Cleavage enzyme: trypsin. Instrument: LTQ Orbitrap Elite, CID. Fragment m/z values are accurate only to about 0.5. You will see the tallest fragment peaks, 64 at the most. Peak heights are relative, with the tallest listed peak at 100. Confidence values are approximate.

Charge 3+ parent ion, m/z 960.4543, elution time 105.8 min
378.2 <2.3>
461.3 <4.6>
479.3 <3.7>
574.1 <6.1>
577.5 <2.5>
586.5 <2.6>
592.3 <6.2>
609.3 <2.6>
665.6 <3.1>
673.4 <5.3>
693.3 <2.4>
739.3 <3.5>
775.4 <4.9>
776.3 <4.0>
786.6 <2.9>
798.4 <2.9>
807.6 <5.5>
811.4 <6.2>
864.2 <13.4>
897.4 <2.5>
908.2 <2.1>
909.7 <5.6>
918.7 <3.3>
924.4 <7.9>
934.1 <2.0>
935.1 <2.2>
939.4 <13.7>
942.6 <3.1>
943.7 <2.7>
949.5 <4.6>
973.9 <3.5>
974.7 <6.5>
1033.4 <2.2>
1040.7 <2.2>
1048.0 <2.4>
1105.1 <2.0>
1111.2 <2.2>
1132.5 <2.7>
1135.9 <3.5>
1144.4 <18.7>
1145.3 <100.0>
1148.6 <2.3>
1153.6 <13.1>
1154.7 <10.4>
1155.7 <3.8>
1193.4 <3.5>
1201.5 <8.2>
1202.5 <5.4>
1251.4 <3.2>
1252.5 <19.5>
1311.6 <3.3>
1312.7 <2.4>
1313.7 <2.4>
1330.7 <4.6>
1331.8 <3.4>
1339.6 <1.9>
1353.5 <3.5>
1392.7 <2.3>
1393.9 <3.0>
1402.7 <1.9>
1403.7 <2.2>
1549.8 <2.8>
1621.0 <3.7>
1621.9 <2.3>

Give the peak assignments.
- 673.4: y(6)
- 786.6: y(7) +L
- 949.5: y(8) +Y
- 1549.8: y(13)
- 775.4: y(13)++
- 1144.4: y(19)++
- 1201.5: y(20)++ +L
- 378.2: b(2) +(cam)-C(cam)C(cam)
- 479.3: b(3) +T
- 592.3: b(4) +L
- 609.3: b(9)++
- 1330.7: b(10) +L
- 461.3: b(3)-H2O

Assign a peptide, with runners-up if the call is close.
(cam)-C(cam)C(cam)TLPEDQRLPC(cam)VEDYLSAILNR (strong)

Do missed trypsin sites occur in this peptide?
Missed cleavages: 1; C-terminal to R9.

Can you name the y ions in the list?
y6, y7, y8, y13, y19 and y20.